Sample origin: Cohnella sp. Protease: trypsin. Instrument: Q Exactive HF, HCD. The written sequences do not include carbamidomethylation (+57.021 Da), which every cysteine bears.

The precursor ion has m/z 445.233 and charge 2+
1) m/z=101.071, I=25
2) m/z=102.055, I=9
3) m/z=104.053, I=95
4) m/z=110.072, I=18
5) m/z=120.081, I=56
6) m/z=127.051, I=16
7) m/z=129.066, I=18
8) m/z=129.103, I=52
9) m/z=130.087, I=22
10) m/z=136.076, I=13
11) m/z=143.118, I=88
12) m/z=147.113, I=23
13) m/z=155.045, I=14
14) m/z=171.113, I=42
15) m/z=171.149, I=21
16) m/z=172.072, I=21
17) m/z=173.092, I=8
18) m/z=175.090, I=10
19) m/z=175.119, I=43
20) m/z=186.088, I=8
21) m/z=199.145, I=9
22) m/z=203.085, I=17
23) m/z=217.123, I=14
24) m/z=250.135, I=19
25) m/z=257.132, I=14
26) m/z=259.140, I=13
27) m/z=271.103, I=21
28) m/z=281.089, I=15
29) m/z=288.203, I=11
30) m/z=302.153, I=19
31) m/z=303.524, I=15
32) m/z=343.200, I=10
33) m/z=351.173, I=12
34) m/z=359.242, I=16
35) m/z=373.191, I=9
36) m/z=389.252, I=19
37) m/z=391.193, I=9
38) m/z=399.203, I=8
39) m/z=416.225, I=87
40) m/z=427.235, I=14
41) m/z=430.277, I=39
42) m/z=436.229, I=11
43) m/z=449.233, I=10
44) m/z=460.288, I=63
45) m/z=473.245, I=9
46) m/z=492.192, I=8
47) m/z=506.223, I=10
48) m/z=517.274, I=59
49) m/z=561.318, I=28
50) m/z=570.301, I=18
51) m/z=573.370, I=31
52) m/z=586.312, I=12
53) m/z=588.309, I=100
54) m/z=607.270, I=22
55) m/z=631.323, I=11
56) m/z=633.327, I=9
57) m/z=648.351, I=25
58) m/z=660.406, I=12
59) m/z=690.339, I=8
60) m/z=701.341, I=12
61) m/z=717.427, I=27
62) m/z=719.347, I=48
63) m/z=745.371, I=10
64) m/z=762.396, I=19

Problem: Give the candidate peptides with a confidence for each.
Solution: GLMATPSGR [almost certain]

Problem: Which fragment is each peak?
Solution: 104.05 M immonium, 143.12 a2, 171.11 b2, 173.09 int(AT), 175.09 int(MA-CO), 175.12 y1, 203.09 int(MA), 250.14 y5-H2O 2+, 259.14 y5 2+, 302.15 b3, 351.17 y7-H2O 2+, 373.19 b4, 399.20 y4-NH3, 416.23 y4, 436.23 parent-H2O 2+, 517.27 y5, 570.30 y6-H2O, 588.31 y6, 701.34 y7-H2O, 719.35 y7

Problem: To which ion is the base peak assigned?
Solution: Identity of m/z 588.309: y6 - the last 6 residues (ATPSGR), charge 1+.

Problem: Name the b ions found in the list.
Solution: b2, b3 and b4.

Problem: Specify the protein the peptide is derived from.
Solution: DNA-directed RNA polymerase subunit beta' (rpoC, A0ABT6T964, Cohnella hashimotonis), residues 750 to 758.